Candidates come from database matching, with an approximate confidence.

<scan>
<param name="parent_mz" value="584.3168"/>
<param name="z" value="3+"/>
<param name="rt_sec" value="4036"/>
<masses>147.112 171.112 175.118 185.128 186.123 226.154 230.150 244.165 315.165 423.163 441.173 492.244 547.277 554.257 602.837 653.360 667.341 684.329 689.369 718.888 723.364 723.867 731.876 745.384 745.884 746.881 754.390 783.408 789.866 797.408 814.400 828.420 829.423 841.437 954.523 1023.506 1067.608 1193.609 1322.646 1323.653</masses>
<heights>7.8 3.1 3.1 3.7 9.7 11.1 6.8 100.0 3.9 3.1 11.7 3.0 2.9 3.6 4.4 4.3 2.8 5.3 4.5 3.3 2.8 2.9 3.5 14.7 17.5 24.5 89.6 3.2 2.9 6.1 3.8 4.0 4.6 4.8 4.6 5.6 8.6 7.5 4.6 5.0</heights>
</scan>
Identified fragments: y1 at 147.112 | y2 at 244.165 | y5 at 547.277 | y6 at 684.329 | y7 at 797.408 | y14^2 at 718.888 | y15^2 at 783.408 | b1 at 186.123 | b2 at 315.165 | b8 at 841.437 | b9 at 954.523 | b10 at 1067.608 | b11^2 at 602.837 | b12^2 at 653.360 | b14^2 at 754.390 | y2-H2O at 226.154 | b14-H2O^2 at 745.384 | GL internal at 171.112 | HTSD internal at 441.173 | b14-H2O^2+i at 745.884
Assignment: (cam)-KEGLGGLELLHTSDPK
Confidence in the match: 55%
Alternative assignments: K(cam)EGLGGLELLHTSDPK [35%]
Measured neutral mass: 1749.929 Da

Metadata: The analysed material came from Arabidopsis thaliana. The study determines the structure and flexibility of the plant TPLATE endocytic complex by integrative structural approaches including crosslinking mass spectrometry. The enzyme used for digestion was trypsin.